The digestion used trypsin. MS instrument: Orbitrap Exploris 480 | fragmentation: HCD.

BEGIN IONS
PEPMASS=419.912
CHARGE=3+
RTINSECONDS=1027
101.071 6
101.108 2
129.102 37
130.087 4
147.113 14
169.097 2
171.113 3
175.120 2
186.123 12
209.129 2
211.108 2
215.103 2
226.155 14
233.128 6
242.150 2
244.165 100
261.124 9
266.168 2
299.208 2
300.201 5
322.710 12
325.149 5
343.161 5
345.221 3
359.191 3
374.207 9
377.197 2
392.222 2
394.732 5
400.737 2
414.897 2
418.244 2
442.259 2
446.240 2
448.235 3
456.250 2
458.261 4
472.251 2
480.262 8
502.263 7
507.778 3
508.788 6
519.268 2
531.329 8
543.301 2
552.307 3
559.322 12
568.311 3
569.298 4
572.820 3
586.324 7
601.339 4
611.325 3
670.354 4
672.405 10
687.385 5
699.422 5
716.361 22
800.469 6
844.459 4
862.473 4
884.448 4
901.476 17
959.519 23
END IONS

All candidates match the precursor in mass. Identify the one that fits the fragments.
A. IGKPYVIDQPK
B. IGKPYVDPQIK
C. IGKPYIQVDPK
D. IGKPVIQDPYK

Answer: C
Matches (b and y ions) = 10 for A, 8 for B, 16 for C and 7 for D.

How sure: secure, 99%
Interpreted peaks: 101.071: imm. Q, 101.108: imm. K, 129.102: y1-H2O, 130.087: y1-NH3, 147.113: y1, 171.113: b2, 186.123: int(GK), 215.103: int(VD), 226.155: y2-H2O, 233.128: int(PY-CO), 242.150: int(IQ), 244.165: y2, 261.124: int(PY), 299.208: b3, 343.161: int(QVD), 359.191: y3, 374.207: int(PYI), 392.222: b7-NH3²⁺, 400.737: b7²⁺, 446.240: int(GKPY), 458.261: y4, 480.262: y8²⁺, 502.263: int(PYIQ), 507.778: b9²⁺, 531.329: a5, 559.322: b5, 568.311: y5-H2O, 569.298: y5-NH3, 572.820: y10²⁺, 586.324: y5, 672.405: b6, 716.361: int(PYIQVD), 800.469: b7, 844.459: y7-H2O, 862.473: y7, 959.519: y8